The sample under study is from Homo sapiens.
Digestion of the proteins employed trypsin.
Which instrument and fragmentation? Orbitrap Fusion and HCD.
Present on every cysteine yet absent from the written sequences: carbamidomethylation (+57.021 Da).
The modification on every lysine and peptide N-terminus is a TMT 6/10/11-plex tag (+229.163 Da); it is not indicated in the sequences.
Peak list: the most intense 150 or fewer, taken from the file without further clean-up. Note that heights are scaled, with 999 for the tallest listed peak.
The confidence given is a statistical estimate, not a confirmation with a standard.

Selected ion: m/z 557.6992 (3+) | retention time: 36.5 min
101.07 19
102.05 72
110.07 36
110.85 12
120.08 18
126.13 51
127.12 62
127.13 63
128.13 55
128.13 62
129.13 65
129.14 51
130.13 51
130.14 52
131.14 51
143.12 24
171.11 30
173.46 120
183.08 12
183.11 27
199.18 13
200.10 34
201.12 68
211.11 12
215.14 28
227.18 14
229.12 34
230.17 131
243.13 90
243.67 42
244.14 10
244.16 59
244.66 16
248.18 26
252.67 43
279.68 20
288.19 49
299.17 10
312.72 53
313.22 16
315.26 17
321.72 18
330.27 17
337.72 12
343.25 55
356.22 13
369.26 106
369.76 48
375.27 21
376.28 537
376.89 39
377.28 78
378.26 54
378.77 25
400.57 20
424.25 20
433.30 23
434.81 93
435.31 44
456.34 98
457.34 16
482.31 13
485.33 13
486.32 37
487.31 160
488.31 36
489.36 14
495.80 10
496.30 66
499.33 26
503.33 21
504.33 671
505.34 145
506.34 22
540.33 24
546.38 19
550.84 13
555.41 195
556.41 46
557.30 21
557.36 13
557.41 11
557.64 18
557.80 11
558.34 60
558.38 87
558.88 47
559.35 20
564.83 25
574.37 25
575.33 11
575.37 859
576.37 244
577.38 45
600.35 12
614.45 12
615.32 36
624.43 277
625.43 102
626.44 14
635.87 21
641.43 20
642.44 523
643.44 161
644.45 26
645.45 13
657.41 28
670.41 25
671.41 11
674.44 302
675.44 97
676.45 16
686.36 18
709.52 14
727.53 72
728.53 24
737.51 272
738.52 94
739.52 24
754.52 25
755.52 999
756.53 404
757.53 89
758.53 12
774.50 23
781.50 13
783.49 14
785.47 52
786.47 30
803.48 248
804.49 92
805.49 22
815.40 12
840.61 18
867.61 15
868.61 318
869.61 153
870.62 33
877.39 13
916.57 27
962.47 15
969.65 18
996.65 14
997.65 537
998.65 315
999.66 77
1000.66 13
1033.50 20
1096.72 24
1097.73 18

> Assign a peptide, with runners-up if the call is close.
ILVSLIEVAQK
Estimated confidence: confident
Close rivals: none found

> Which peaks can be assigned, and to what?
immonium Q (101.07), immonium E (102.05), tag reporter (126.13), tag reporter (127.12), tag reporter (127.13), tag reporter (128.13), tag reporter (128.13), tag reporter (129.13), tag reporter (129.14), tag reporter (130.13), tag reporter (130.14), tag reporter (131.14), VA-28 internal (143.12), VA internal (171.11), SL-18 internal (183.11), LI-28 internal (199.18), AQ internal (200.10), SL internal (201.12), EV-18 internal (211.11), IE-28 internal (215.14), LI internal (227.18), EV internal (229.12), tag ion (230.17), IE internal (243.13), IE internal 13C (244.14), y2-17^2+ (244.16), y2-17^2+ 13C (244.66), y2^2+ (252.67), y3-17^2+ (279.68), y3^2+ (288.19), VAQ internal (299.17), a1 (315.26), y4^2+ (337.72), b1 (343.25), LIE internal (356.22), y1 (376.28), y1 13C (377.28), b2 (456.34), b2 13C (457.34), y2-18 (486.32), y2-17 (487.31), y2-17 13C (488.31), y2 (504.33), y2 13C (505.34), y2 13C2 (506.34), b3 (555.41), b3 13C (556.41), b3 13C2 (557.41), y3 (575.37), y3 13C (576.37), y3 13C2 (577.38), a4 (614.45), b4-18 (624.43), b4-18 13C (625.43), b4-18 13C2 (626.44), b4 (642.44), b4 13C (643.44), b4 13C2 (644.45), b4 13C3 (645.45), y4-17 (657.41), y4 (674.44), y4 13C (675.44), y4 13C2 (676.45), a5 (727.53), a5 13C (728.53), b5-18 (737.51), b5-18 13C (738.52), b5-18 13C2 (739.52), b5 (755.52), b5 13C (756.53), b5 13C2 (757.53), b5 13C3 (758.53), y5-18 (785.47), y5-18 13C (786.47), y5 (803.48), y5 13C (804.49), y5 13C2 (805.49), a6 (840.61), b6 (868.61), b6 13C (869.61), b6 13C2 (870.62), y6 (916.57), a7 (969.65), b7 (997.65), b7 13C (998.65), b7 13C2 (999.66), b7 13C3 (1000.66), b8 (1096.72), b8 13C (1097.73)

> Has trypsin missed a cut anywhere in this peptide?
None were missed.

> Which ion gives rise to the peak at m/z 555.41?
That's b3 at m/z 555.41, in other words the first 3 residues (ILV), charge 1+.

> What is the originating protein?
Ubiquitin-associated domain-containing protein 1 (UBAC1, Q9BSL1), residues 155 to 165.

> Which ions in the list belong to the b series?
b1, b2, b3, b4, b5, b6, b7 and b8.